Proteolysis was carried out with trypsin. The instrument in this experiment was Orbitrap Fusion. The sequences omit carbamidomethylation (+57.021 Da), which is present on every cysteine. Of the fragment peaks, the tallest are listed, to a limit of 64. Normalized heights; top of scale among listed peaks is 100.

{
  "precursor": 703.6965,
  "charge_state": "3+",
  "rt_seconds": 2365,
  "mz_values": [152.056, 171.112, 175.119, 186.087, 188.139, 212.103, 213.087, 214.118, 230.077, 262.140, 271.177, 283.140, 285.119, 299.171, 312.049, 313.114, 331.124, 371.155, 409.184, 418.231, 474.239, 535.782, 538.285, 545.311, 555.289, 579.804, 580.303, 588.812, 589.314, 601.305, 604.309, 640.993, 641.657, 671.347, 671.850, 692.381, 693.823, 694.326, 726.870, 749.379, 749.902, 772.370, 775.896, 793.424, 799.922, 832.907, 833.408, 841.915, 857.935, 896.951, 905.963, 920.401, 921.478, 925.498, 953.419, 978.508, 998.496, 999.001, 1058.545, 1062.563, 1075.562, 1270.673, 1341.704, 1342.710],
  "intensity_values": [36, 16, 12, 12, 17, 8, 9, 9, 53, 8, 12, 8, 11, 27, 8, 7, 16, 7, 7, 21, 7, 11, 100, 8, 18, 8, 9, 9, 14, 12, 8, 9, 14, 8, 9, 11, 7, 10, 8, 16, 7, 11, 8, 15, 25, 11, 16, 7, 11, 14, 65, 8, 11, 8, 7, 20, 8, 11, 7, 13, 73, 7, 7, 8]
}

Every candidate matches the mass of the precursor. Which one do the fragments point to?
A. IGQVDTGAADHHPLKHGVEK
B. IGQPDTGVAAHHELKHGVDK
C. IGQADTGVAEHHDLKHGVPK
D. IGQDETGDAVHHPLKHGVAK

Option B. b and y ions matched in the spectrum: 5 for A, 13 for B, 4 for C and 5 for D.

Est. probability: 0.99
Peak assignments: b2 = 171.11 | y2 = 262.14 | a3 = 271.18 | internal GQP = 283.14 | b3 = 299.17 | internal PDTG = 371.16 | internal HGVD = 409.18 | y4 = 418.23 | y5 = 555.29 | y17^3 = 604.31 | y12^2 = 671.35 | y12^2 iso1 = 671.85 | y15^2 = 799.92 | y17-H2O^2 = 896.95 | y17^2 = 905.96 | y8 = 925.50 | y19^2 = 998.50 | y19^2 iso1 = 999.00 | y9 = 1062.56 | y11 = 1270.67 | y12 = 1341.70 | y12 iso1 = 1342.71